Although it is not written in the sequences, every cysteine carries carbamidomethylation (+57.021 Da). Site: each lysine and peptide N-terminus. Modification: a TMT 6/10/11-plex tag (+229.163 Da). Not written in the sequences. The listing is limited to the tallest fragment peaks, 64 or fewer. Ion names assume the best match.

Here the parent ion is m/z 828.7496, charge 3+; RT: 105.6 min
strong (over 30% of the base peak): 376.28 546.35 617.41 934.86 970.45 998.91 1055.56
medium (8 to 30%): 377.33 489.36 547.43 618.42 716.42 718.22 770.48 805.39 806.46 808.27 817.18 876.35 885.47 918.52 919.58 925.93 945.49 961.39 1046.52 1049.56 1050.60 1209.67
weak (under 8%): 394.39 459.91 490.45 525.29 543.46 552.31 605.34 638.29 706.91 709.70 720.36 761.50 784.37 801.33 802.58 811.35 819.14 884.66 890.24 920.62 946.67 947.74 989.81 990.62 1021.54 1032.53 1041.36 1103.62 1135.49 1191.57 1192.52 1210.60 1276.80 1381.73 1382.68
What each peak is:
* 376.28 = y1
* 489.36 = y2
* 546.35 = y3
* 617.41 = y4
* 716.42 = y5
* 945.49 = y7
* 1046.52 = y8
* 1103.62 = y9
* 552.31 = y9^2+
* 638.29 = y11^2+
* 718.22 = y12^2+
* 784.37 = y13^2+
* 605.34 = b4
* 805.39 = b6
* 918.52 = b7
* 1049.56 = b8
* 1209.67 = b9
* 1381.73 = b11
* 770.48 = b13^2+
* 934.86 = b16^2+
* 998.91 = b18^2+
* 1191.57 = b9-18
* 761.50 = b13-18^2+
* 1021.54 = a8
* 876.35 = b15-18^2+ or b15-17^2+
* 961.39 = b17-18^2+ or b17-17^2+
* 377.33 = y1 13C
* 490.45 = y2 13C
* 547.43 = y3 13C
* 618.42 = y4 13C
* 806.46 = b6 13C
* 919.58 = b7 13C
* 946.67 = y7 13C
* 1050.60 = b8 13C
* 1210.60 = b9 13C
* 1382.68 = b11 13C
Peptide call: SAGCTVLMCGDGTNDVAGIK
Chance of being right: 0.99
Could also be: none
Modifications: only the fixed ones | Molecular formula: C96[13C]8H176N26[15N]2O35S3 | Monoisotopic mass: 2483.2224 Da | Matched intensity: 65% | Species: Paratrimastix pyriformis

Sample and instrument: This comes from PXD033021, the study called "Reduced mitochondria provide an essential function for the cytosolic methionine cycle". Sample: Paratrimastix pyriformis. Enzymatic digestion was performed using trypsin. Recorded with CID fragmentation (instrument: Orbitrap Fusion). Fragment masses are of low resolution, good to about 0.5 m/z.